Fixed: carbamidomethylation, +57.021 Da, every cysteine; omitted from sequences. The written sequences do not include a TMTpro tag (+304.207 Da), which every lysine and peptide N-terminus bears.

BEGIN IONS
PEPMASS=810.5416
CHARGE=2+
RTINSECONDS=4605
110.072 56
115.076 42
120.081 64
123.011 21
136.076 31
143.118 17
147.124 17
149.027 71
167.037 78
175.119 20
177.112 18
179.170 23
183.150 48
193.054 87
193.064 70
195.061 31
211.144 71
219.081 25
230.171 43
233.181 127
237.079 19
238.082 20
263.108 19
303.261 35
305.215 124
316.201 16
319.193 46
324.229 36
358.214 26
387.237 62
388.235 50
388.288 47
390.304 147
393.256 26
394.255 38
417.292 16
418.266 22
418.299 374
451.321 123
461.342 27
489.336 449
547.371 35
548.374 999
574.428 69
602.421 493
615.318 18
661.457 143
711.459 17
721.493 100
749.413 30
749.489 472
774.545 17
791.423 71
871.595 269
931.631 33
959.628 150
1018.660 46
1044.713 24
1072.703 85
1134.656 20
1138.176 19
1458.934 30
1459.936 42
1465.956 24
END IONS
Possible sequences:
1. LALFPLLPK: 0.99
Theoretical neutral mass: 1619.0671 Da | Precursor mass error: +0.9 ppm | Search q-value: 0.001 | Protein match: E3 SUMO-protein ligase ZBED1 (ZBED1, O96006) | Position in protein: 595-603 | Observed mass: 1619.069 Da | Residues whose order the peaks leave open: none
Annotated peaks:
120.08	F immonium
183.15	internal-PL-CO
211.14	internal-PL
305.22	whole tag
324.23	internal-PLL
358.21	internal-LFP
390.30	a1
418.30	b1
451.32	y1
461.34	a2
489.34	b2
548.37	y2
574.43	a3
602.42	b3
661.46	y3
721.49	a4
749.49	b4
774.55	y4
871.60	y5
931.63	a6
959.63	b6
1018.66	y6
1044.71	a7
1072.70	b7

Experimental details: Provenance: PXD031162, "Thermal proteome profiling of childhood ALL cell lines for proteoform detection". Taxon: Homo sapiens. Recorded for this sample: material: cells; health: childhood B cell precursor acute lymphoblastic leukemia; extract: soluble protein after heat treatment; fraction: 55. The protein sample was treated with trypsin for digestion. Fragmentation was carried out by HCD, with Q Exactive HF as the instrument.